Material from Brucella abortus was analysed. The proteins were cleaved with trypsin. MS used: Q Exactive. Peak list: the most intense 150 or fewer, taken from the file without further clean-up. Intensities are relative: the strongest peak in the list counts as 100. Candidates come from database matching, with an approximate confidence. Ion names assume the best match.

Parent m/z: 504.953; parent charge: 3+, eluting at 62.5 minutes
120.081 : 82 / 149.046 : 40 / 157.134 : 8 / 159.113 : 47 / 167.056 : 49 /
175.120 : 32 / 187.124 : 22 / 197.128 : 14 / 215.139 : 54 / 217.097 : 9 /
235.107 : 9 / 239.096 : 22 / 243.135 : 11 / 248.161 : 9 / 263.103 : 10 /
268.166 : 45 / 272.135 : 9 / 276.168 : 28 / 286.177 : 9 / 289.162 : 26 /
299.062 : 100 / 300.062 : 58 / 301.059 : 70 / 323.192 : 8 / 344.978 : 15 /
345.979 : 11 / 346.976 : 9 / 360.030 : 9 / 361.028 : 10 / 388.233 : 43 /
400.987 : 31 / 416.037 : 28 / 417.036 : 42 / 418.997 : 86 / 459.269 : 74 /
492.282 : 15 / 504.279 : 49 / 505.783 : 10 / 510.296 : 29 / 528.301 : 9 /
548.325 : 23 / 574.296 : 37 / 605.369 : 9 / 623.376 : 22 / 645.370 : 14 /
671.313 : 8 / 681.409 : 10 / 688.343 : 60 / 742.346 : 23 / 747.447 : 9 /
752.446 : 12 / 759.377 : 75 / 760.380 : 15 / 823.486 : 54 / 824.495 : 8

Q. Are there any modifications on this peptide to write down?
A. No modifications to list.

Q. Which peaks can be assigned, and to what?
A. y1 (175.12); y2 (289.16); y3 (388.23); y4 (459.27); y5 (574.30); y6 (688.34); y7 (759.38); b2 (243.14); b5 (528.30); y2-NH3 (272.14); y6-NH3 (671.31); y7-NH3 (742.35); b5-H2O (510.30); b6-H2O (623.38); a2 (215.14); int. IAT-H2O (268.17); int. IAT (286.18); y7 isotope (760.38)

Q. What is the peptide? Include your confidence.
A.
1) EIIATLLANDAVNR (confident)

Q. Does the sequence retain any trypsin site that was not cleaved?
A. Missed sites: 0.

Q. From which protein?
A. Uncharacterized protein (BruAb1_1798, Q57B70), residues 1324 to 1337.